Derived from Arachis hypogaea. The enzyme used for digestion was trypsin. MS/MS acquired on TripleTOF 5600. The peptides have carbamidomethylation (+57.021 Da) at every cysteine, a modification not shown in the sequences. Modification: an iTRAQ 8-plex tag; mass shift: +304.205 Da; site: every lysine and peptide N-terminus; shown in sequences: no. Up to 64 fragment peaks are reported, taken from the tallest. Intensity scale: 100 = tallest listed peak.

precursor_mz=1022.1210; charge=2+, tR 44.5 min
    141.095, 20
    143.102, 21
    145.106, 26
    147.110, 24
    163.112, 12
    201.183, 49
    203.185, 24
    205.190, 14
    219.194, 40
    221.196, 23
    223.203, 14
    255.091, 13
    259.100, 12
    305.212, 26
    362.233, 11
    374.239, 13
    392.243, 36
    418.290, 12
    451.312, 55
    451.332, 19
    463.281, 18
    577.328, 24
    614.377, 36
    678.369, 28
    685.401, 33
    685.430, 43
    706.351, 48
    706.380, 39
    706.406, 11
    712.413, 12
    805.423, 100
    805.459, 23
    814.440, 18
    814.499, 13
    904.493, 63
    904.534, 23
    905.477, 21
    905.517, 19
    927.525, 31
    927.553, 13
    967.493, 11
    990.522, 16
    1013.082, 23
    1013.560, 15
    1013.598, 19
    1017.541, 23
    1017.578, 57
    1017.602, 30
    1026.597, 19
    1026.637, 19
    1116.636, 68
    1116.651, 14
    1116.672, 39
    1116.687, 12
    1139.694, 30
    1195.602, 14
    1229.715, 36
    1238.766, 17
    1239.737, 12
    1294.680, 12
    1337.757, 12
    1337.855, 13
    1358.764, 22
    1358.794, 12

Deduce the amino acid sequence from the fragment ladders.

For precursor m/z 1022.1210 and charge 2+: neutral mass 2042.227 Da.

y series, read from the C-terminus, beginning at water plus a proton (19.018):
y1 451.312: +432.294 = K(+304.21)
y2 614.377: +163.065 = Y
y3 685.430: +71.053 = A
y5 927.553: +242.123 = perhaps E + L/I (order unknown)
y7 1139.694: +212.141 = perhaps L/I + V (order unknown)
y8 1238.766: +99.072 = V
Mass difference, last y ion to MH+: 804.47 = a gap that this step does not resolve

b series read N-terminus first; origin at a proton (1.007):
b1 392.243: +391.236 = S with the terminal +304.21
b2 463.281: +71.038 = A
b3 577.328: +114.047 = N
b4 706.380: +129.052 = E
b? 1116.651: +410.271 = a gap that this step does not resolve
b? 1358.794: +242.143 = perhaps E + L/I (order unknown)
Gap between the last b ion and the whole peptide (MH+, less water): 666.43 = a gap that this step does not resolve

Between the cleavages of b 706.380 and y 1238.766, by the precursor mass: 99.10 = V

What the steps support is SANEVV<212.141><242.143>AYK; they leave the rest open.

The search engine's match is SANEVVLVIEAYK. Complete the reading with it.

LV accounts for the 212.141 gap (calc. 212.152).
IE accounts for the 242.143 gap (calc. 242.127).
Calculated mass 2042.187 Da; observed 2042.227 Da.

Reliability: 0.99
Peak annotations: tag ion (305.21) | b1 (392.24) | y1 (451.31) | b2 (463.28) | b3 (577.33) | y2 (614.38) | a4 (678.37) | y3 (685.43) | b4 (706.38) | b5 (805.42) | b6 (904.49) | y5 (927.55) | precursor-H2O++ (1013.08) | precursor-NH3++ (1013.60) | b7 (1017.58) | y6 (1026.60) | b8 (1116.65) | y7 (1139.69) | y8 (1238.77) | y9 (1337.86) | b10 (1358.79)